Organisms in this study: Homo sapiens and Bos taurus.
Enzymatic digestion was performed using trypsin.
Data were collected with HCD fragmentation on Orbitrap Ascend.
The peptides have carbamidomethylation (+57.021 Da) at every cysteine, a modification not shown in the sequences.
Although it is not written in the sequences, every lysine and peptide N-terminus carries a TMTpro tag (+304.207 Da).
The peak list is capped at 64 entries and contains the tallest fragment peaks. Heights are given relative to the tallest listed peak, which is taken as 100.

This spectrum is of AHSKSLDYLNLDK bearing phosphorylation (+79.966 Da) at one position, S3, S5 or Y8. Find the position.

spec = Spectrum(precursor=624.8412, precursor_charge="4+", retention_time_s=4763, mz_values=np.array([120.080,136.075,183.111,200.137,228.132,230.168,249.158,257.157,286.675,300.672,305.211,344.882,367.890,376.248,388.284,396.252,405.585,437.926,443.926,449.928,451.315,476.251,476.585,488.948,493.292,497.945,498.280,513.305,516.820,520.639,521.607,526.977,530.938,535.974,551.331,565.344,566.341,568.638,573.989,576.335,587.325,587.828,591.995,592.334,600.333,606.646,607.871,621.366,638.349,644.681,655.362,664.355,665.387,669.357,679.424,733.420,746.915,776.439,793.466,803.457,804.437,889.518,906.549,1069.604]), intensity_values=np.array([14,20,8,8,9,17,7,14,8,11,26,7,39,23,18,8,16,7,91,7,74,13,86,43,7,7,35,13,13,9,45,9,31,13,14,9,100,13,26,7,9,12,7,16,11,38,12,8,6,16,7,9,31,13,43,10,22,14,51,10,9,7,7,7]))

Site assignment: S5 (AHSKS[Phospho]LDYLNLDK). b3^2 at 300.672, b4^3 at 344.882 and b4^2 at 516.820 can be matched with the modification on S5, but not with it on S3. Putting the modification on S5 matches b7^3 at 476.585 and y6 at 1069.604; putting it on Y8 does not.

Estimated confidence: 99%
Assigned peaks: imm(Y) = 136.075 | int. LN-CO = 200.137 | int. LN = 228.132 | b2^2 = 257.157 | b3^2 = 300.672 | whole tag = 305.211 | b4^3 = 344.882 | b1 = 376.248 | y1 = 451.315 | b7^3 = 476.585 | b2 = 513.305 | b4^2 = 516.820 | b8^3 = 530.938 | b5-H3PO4^2 = 551.331 | y2 = 566.341 | b9^3 = 568.638 | b3 = 600.333 | b10^3 = 606.646 | b6-H3PO4^2 = 607.871 | b7-H3PO4^2 = 665.387 | y3 = 679.424 | b8-H3PO4^2 = 746.915 | y4-NH3 = 776.439 | y4 = 793.466 | b9-H3PO4^2 = 803.457 | y5-NH3 = 889.518 | y5 = 906.549 | y6 = 1069.604